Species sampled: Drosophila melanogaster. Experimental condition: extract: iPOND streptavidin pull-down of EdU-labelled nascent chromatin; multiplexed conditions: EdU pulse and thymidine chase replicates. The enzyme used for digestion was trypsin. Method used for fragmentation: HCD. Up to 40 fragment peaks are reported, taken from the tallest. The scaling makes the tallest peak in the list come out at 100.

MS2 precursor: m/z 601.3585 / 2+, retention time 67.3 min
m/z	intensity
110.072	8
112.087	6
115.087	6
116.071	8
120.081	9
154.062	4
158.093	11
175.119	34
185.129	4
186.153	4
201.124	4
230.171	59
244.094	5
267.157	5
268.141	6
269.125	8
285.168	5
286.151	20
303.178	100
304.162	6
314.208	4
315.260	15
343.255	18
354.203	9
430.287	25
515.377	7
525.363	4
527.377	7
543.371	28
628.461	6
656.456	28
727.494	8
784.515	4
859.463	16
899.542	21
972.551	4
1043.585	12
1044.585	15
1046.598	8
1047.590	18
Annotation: 175.12 is y1 +R, 303.18 is y2 +Q, 859.46 is y8, 343.26 is b1 +[+229.1629]-L, 430.29 is b2 +S, 543.37 is b3 +L, 656.46 is b4 +L, 727.49 is b5 +A, 784.52 is b6 +G, 899.54 is b7 +D, 158.09 is y1-NH3, 285.17 is y2-H2O, 286.15 is y2-NH3, 525.36 is b3-H2O, 315.26 is a1, 515.38 is a3, 628.46 is a4, 185.13 is internal LA, 201.12 is internal SL, 244.09 is internal DQ, 314.21 is internal SLL, 112.09 is imm(R-NH3), 230.17 is cleaved tag
Candidate: [+229.1629]-LSLLAGDQR
Posterior probability: 99%
Modifications: a TMT 6/10/11-plex tag on the N-terminus
Chemical formula: C49[13C]4H93N14[15N]O16
Precursor mass error: -0.4 ppm
Intensity explained: 76%
Backbone bonds with an ion: 8 of 8
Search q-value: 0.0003
From protein: RE66761p (Tom70, Q8MT29)
Order not shown by the fragments: none